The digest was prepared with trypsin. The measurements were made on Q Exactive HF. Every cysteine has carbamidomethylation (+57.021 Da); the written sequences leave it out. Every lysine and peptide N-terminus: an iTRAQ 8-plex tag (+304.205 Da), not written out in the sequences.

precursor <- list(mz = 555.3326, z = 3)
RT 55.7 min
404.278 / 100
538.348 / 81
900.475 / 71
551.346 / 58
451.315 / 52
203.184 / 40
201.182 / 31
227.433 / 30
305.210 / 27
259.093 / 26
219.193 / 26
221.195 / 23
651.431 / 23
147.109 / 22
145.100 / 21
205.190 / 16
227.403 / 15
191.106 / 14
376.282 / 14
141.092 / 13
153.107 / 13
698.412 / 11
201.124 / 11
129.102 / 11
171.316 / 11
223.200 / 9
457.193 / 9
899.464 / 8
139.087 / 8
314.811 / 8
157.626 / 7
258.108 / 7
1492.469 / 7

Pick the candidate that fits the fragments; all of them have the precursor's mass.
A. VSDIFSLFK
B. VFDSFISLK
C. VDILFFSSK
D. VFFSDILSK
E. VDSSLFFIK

D, i.e. VFFSDILSK. Looking at matched b and y ions, we get 2 for A, 5 for B, 3 for C, 7 for D and 2 for E.

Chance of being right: 0.99
Fragment ions: b1+ = 404.278, y2+ = 538.348, b5+ = 900.475, b2+ = 551.346, y1+ = 451.315, intact tag = 305.210, y3+ = 651.431, a1+ = 376.282, b3+ = 698.412, int. LS = 201.124